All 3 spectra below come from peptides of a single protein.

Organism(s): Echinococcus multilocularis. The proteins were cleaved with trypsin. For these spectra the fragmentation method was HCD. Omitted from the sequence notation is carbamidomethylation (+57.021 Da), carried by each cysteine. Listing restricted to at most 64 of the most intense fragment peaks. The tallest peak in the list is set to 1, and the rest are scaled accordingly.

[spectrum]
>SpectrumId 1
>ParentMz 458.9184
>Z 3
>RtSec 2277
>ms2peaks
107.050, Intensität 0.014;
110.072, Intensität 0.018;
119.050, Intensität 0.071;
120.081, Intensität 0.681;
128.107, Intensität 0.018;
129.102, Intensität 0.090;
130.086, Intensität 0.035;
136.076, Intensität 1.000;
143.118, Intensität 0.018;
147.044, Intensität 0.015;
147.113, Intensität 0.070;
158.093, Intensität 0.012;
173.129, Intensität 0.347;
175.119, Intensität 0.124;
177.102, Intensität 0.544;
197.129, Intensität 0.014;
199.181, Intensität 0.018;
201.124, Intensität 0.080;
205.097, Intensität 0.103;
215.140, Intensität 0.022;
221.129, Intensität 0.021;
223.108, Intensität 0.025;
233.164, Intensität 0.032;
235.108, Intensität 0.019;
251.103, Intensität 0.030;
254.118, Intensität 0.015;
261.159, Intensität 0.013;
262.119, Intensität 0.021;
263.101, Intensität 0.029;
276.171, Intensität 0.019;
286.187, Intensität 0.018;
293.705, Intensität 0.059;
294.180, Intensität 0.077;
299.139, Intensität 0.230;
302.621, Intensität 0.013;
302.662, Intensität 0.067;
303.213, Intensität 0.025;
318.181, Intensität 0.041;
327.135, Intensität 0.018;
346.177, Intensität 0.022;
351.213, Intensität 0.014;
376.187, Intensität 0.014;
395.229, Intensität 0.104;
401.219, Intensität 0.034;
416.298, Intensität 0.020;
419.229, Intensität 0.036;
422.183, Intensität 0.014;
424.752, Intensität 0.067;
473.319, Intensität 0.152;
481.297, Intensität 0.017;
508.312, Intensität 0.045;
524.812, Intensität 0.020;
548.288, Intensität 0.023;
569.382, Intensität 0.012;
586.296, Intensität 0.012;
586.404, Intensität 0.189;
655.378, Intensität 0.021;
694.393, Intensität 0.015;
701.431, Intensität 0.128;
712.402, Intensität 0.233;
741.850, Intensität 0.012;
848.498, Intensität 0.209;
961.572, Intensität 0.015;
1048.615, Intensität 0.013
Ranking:
* YYSIFDLGLKR (99%)
Peak labels: 120.081 immonium F; 136.076 immonium Y; 158.093 y1-NH3+; 173.129 SI-CO internal; 175.119 y1+; 201.124 SI internal; 223.108 YS-CO internal; 233.164 IF-CO internal; 235.108 FD-CO internal; 251.103 YS internal; 261.159 IF internal; 263.101 FD internal; 286.187 y2-NH3+; 293.705 y5++; 299.139 a2+; 303.213 y2+; 327.135 b2+; 376.187 IFD internal; 416.298 y3+; 424.752 y7++; 473.319 y4+; 481.297 y8++; 524.812 y9++; 569.382 y5-NH3+; 586.404 y5+; 701.431 y6+; 848.498 y7+; 1048.615 y9+
Probably mixed in: GFGFITFK (2+, m/z 458.75): 147.113 y1+; 205.097 b2+; 262.119 b3+; 294.180 y2+; 395.229 y3+; 508.312 y4+; 655.378 y5+; 712.402 y6+

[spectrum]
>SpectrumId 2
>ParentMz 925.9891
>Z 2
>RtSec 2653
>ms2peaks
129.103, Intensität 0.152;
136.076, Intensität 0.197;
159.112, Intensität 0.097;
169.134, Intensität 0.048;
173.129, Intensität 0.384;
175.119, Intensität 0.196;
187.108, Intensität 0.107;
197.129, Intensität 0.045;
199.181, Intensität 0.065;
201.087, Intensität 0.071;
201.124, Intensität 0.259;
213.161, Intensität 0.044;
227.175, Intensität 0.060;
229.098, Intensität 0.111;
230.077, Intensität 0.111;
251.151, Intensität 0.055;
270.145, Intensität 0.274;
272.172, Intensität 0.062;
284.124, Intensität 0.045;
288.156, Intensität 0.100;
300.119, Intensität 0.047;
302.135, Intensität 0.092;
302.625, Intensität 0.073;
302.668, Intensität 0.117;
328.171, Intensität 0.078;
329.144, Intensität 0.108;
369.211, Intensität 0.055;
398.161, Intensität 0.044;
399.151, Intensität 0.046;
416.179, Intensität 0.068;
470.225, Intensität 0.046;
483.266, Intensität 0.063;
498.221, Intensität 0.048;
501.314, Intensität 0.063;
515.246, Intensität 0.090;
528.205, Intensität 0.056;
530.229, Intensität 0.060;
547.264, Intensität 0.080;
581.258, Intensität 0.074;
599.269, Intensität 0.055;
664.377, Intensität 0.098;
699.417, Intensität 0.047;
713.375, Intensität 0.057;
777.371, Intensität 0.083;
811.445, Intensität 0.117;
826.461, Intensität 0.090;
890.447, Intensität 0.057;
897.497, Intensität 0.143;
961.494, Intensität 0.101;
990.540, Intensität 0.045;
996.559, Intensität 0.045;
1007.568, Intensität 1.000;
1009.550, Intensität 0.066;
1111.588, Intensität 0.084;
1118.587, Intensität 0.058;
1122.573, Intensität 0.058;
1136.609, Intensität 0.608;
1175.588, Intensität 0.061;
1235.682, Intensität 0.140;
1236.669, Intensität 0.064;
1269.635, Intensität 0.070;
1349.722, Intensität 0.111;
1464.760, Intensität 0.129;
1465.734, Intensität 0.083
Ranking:
* SISVDNVEPVFYNLVR (99%)
Peak labels: 136.076 immonium Y; 159.112 SV-CO internal; 169.134 PV-CO internal; 173.129 a2+; 175.119 y1+; 187.108 SV internal; 197.129 PV internal; 201.124 b2+; 213.161 LV internal; 230.077 DN internal; 270.145 b3-H2O+; 284.124 SVD-H2O internal; 288.156 b3+; 302.135 SVD internal; 329.144 VDN internal; 369.211 b4-H2O+; 416.179 SVDN internal; 501.314 y4+; 599.269 b6-NH3+; 664.377 y5+; 811.445 y6+; 990.540 y8-NH3+; 1007.568 y8+; 1136.609 y9+; 1235.682 y10+; 1349.722 y11+; 1464.760 y12+
Probably mixed in: EAFTDIDVALMVGAM[Oxidation]PR (2+, m/z 926.46): 201.087 b2+; 272.172 y2+; 547.264 y5+; 777.371 y7+; 961.494 y9+; 1175.588 y11+

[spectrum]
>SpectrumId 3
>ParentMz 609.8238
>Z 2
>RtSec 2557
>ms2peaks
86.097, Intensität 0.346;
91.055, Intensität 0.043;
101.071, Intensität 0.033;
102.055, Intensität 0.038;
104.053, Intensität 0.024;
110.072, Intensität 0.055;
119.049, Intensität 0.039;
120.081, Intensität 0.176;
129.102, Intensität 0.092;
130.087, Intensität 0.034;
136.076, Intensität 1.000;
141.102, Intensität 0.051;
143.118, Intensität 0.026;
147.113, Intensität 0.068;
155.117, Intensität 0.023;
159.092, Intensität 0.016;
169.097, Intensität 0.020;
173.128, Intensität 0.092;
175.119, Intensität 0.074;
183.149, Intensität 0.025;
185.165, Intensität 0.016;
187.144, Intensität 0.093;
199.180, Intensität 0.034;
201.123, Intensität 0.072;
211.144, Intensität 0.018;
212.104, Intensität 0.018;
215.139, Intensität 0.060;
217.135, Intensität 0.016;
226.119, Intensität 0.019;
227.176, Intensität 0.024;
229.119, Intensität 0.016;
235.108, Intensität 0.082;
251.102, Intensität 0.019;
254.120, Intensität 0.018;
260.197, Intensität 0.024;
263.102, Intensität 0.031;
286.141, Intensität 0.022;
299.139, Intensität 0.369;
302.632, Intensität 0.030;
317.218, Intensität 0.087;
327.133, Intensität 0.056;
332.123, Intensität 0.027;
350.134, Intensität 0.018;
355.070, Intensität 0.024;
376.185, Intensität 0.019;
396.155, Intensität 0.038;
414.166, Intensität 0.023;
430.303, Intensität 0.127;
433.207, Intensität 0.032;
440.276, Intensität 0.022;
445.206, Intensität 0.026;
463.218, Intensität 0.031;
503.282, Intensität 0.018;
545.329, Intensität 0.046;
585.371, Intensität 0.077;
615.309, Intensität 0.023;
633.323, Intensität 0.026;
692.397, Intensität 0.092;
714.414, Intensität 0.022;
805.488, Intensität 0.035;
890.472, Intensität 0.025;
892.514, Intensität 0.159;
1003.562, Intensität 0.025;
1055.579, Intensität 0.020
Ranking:
* YYSIFDLGLK (99%)
Peak labels: 86.097 immonium L/I; 120.081 immonium F; 129.102 y1-H2O+; 130.087 y1-NH3+; 136.076 immonium Y; 147.113 y1+; 173.128 SI-CO internal; 201.123 SI internal; 229.119 DL internal; 235.108 FD-CO internal; 251.102 YS internal; 260.197 y2+; 263.102 FD internal; 286.141 DLG internal; 299.139 a2+; 317.218 y3+; 327.133 b2+; 376.185 IFD internal; 396.155 b3-H2O+; 414.166 b3+; 430.303 y4+; 433.207 FDLG internal; 463.218 SIFD internal; 545.329 y5+; 692.397 y6+; 805.488 y7+; 892.514 y8+; 1055.579 y9+

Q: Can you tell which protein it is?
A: Cathepsin d lysosomal aspartyl protease (EmuJ_000970500, A0A068YB50).

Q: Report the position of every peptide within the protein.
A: SISVDNVEPVFYNLVR (183-198), YYSIFDLGLK (368-377), YYSIFDLGLKR (368-378).

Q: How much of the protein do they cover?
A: 27 of 421 residues; coverage 6%.